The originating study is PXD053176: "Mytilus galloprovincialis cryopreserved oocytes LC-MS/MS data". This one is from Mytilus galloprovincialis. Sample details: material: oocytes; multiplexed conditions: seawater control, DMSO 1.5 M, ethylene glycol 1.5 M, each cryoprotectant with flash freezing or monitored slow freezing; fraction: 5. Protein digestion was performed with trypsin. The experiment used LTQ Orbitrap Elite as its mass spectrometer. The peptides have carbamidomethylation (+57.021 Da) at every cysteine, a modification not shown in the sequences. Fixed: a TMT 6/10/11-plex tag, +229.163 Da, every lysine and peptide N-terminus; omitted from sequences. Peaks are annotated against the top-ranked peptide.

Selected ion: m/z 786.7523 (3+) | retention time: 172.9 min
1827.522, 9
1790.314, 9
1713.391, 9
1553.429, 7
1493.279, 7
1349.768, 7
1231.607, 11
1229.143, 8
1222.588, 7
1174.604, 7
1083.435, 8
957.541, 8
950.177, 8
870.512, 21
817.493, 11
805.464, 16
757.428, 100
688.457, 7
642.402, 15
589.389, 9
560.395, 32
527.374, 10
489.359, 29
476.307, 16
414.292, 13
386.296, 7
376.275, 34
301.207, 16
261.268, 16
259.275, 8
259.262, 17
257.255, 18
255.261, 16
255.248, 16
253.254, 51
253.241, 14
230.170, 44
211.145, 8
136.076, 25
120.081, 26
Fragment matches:
ion	m/z
F immonium	120.081
Y immonium	136.076
tag ion	230.170
b_1	301.207
y_1	376.275
a_2	386.296
b_2	414.292
y_2	489.359
b_3	527.374
y_3	560.395
b_4	642.402
y_4	688.457
b_5	757.428
y_5	817.493
b_6	870.512
b_7	957.541
b_9	1174.604
b_10	1231.607
First choice: ALIDDISGCGYFEQALK
Confidence in the match: secure
Mods: only the fixed ones | Formula: C100[13C]8H170N22[15N]2O32S | Calculated monoisotopic mass: 2357.2343 Da | Explained intensity: 59% | Protein's organism: Mytilus galloprovincialis | Precursor neutral mass: 2357.235 Da | Order not shown by the fragments: G8-C9, Y11-F12